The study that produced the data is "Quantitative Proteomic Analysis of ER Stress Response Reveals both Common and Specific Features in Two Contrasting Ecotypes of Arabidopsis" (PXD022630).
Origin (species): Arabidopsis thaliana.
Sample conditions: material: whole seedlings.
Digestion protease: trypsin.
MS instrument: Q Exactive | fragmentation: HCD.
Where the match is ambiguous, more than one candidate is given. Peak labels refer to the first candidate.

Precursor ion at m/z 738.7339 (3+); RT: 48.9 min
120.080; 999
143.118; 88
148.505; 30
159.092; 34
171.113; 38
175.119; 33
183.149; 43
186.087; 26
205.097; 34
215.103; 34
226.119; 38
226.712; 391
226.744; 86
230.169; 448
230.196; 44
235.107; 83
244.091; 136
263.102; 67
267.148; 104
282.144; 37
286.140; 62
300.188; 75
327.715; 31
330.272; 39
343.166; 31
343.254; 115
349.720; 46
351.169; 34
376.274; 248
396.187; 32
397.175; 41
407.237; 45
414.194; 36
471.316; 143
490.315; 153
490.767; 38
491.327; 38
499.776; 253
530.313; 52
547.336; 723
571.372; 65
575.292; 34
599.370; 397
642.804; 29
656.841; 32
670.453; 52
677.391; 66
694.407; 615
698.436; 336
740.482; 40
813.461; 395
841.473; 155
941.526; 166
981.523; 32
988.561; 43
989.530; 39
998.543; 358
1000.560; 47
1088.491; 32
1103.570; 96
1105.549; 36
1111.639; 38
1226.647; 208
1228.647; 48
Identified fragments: {"imm. F": 120.080, "internal GI-CO": 143.118, "internal GI": 171.113, "internal QG": 186.087, "internal FG": 205.097, "internal VD": 215.103, "intact tag": 230.169, "internal DF-CO": 235.107, "internal DQ": 244.091, "internal DF": 263.102, "internal GID": 286.140, "internal QVD": 343.166, "b1": 343.254, "y1": 376.274, "internal DQGI": 414.194, "b2": 471.316, "y2": 490.315, "y3-NH3": 530.313, "y3": 547.336, "a3": 571.372, "b3": 599.370, "y4-NH3": 677.391, "y4": 694.407, "b4": 698.436, "b5": 813.461, "y5": 841.473, "b6": 941.526, "b7-NH3": 981.523, "y6": 988.561, "b7": 998.543, "y7": 1103.570, "b8": 1111.639, "b9": 1226.647}
Proposed peptide: [TMT6plex]-IQQVDQGIDFFFGNK[TMT6plex], probability 0.99
PTMs: a TMT 6/10/11-plex tag on the N-terminus and a TMT 6/10/11-plex tag on K15; Mass error: -4.0 ppm; Explained intensity: 77%; Bond coverage: 14 of 14; Order taken from the database: none